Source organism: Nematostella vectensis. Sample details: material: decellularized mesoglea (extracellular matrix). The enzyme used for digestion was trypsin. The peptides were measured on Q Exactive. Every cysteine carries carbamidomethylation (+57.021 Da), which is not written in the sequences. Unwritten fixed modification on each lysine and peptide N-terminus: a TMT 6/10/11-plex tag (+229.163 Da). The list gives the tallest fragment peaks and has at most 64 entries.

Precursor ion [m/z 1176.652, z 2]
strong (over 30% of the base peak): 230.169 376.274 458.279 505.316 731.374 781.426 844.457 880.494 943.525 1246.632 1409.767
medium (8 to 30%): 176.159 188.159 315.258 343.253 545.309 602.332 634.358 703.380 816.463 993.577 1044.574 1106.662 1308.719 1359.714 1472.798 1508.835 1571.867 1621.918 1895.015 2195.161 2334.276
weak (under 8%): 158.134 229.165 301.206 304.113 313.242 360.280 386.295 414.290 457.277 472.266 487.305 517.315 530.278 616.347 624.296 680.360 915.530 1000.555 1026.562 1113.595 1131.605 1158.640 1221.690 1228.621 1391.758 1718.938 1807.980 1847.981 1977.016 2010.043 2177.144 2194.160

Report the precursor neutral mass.
Applying (m/z − 1.00728) × 2 yields 2351.289 Da.

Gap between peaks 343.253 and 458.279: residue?
The distance between the peaks is 115.026, which fits the residue mass of aspartate (D), 115.027.

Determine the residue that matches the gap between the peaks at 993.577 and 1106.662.
Measured gap 113.085 versus residue mass 113.084: a match to leucine or isoleucine (L/I).

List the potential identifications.
LDSGELVTSDILVFEEK - near certain, 99%

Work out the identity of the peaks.
| m/z | ion |
|---|---|
| 376.27 | y1 |
| 505.32 | y2 |
| 634.36 | y3 |
| 781.43 | y4 |
| 880.49 | y5 |
| 993.58 | y6 |
| 1106.66 | y7 |
| 1221.69 | y8 |
| 1308.72 | y9 |
| 1409.77 | y10 |
| 1508.84 | y11 |
| 1621.92 | y12 |
| 1807.98 | y14 |
| 1895.02 | y15 |
| 2010.04 | y16 |
| 343.25 | b1 |
| 458.28 | b2 |
| 545.31 | b3 |
| 602.33 | b4 |
| 731.37 | b5 |
| 844.46 | b6 |
| 943.53 | b7 |
| 1044.57 | b8 |
| 1131.61 | b9 |
| 1246.63 | b10 |
| 1359.71 | b11 |
| 1472.80 | b12 |
| 1571.87 | b13 |
| 1718.94 | b14 |
| 1847.98 | b15 |
| 1977.02 | b16 |
| 487.31 | y2-H2O |
| 616.35 | y3-H2O |
| 1391.76 | y10-H2O |
| 1026.56 | b8-H2O |
| 1113.60 | b9-H2O |
| 1228.62 | b10-H2O |
| 315.26 | a1 |
| 517.32 | a3 |
| 703.38 | a5 |
| 816.46 | a6 |
| 915.53 | a7 |
| 304.11 | int(TSD) |
| 230.17 | intact tag |

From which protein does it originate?
Calponin-homology (CH) domain-containing protein (NEMVEDRAFT_v1g211305, A7SF38), residues 2033 to 2049.

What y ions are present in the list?
y1, y2, y3, y4, y5, y6, y7, y8, y9, y10, y11, y12, y14, y15 and y16.